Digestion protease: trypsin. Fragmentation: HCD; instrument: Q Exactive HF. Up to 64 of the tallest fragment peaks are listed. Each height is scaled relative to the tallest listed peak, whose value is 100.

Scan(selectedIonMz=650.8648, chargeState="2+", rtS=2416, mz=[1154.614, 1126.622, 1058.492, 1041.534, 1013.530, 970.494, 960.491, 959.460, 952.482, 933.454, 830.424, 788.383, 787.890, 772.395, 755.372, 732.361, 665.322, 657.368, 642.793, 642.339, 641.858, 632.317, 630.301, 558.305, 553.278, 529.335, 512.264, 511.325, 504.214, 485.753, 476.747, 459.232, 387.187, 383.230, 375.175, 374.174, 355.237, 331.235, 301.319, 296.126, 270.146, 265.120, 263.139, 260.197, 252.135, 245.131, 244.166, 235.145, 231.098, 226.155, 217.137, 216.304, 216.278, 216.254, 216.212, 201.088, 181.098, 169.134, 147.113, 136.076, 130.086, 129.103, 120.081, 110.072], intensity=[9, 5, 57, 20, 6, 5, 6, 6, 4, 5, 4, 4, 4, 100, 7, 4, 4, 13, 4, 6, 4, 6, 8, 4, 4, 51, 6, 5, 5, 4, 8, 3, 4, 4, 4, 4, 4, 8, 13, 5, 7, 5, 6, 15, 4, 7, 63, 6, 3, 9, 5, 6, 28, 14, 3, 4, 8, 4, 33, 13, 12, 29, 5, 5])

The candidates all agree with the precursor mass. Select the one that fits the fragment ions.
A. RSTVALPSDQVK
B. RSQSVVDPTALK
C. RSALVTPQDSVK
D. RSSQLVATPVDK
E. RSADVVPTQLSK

RSQSVVDPTALK (B).

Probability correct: 99%
Peak assignments: 129.103 (y1-H2O) | 130.086 (y1-NH3) | 147.113 (y1) | 252.135 (PTA-H2O internal) | 260.197 (y2) | 270.146 (PTA internal) | 331.235 (y3) | 383.230 (PTAL internal) | 459.232 (b4) | 476.747 (b9-H2O++) | 485.753 (b9++) | 511.325 (y5-H2O) | 512.264 (b10-H2O++) | 529.335 (y5) | 558.305 (b5) | 641.858 (prec-H2O++) | 657.368 (b6) | 755.372 (b7-NH3) | 772.395 (b7) | 952.482 (b9-H2O) | 970.494 (b9) | 1041.534 (b10) | 1126.622 (y11-H2O) | 1154.614 (b11)